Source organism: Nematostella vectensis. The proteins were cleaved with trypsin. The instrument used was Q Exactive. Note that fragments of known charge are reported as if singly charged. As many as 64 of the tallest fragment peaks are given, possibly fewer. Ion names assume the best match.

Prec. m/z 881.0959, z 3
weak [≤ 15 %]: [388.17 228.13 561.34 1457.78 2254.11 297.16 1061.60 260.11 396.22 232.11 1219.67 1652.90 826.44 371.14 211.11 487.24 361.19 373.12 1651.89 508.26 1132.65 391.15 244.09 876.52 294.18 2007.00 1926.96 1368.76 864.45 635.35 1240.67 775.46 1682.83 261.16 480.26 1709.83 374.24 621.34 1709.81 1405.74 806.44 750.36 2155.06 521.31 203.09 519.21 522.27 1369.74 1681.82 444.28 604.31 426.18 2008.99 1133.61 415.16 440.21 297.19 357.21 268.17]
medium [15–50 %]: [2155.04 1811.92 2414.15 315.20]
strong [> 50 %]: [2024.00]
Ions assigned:
- 315.20: y3 +PAK
- 1240.67: y11
- 1368.76: y12 +Q
- 1651.89: y15 +PSV
- 826.44: y15^2
- 1811.92: y16 +C(cam)
- 1926.96: y17 +D
- 2024.00: y18 +P
- 2155.04: y19 +M
- 2254.11: y20 +V
- 2414.15: y21 +C(cam)
- 228.13: b2 +VQ
- 388.17: b3 +C(cam)
- 487.24: b4 +V
- 297.19: y3-H2O
- 2007.00: y18-NH3
- 211.11: b2-NH3
- 371.14: b3-NH3
- 232.11: int C(cam)V-CO
- 260.11: int C(cam)V
- 373.12: int PDC(cam)
- 391.15: int C(cam)VM
- 519.21: int QC(cam)VM
- 1652.90: y15 M+1
Best hit: VQC(cam)VMPDC(cam)PSVQALNRPTC(cam)IPAK
Match probability: 90%
Modifications: carbamidomethylation on C3, carbamidomethylation on C8 and carbamidomethylation on C19 | Calculated monoisotopic mass: 2640.2645 Da | Matched intensity: 69% | Order not shown by the fragments: V1-Q2, P9-V11, A13-I20, P21-K23